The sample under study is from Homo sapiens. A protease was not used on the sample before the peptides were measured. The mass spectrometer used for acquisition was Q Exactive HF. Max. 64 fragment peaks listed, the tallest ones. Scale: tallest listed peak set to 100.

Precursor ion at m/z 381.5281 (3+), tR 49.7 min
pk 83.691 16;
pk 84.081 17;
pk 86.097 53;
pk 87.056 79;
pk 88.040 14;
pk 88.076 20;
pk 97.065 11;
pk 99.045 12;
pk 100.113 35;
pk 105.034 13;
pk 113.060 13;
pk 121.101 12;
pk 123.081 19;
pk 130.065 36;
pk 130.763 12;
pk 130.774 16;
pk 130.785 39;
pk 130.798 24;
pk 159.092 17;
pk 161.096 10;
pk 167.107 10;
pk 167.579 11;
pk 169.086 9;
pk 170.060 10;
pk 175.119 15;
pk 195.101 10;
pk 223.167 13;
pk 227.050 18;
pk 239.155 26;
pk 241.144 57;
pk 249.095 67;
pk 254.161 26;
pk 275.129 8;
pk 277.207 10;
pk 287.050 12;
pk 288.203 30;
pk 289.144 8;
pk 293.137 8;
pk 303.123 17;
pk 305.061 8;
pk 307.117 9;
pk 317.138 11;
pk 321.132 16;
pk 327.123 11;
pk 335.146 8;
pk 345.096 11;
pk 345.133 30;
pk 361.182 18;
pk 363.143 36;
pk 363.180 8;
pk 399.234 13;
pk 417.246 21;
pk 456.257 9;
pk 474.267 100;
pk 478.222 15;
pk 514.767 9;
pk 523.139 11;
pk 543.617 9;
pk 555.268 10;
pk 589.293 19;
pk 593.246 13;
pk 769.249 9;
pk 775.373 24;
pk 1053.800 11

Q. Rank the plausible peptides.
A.
1. NPRWDGERL (0.99)

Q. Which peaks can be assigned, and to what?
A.
86.097 → imm(L/I)
87.056 → a1
88.040 → imm(D)
159.092 → imm(W)
288.203 → y2
399.234 → y3-H2O
417.246 → y3
456.257 → y4-H2O
474.267 → y4
514.767 → y8++
555.268 → internal PRWD
589.293 → y5
775.373 → y6

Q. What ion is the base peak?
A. The ion observed at m/z 474.267 is y4. It represents the last 4 residues (GERL), charge 1+.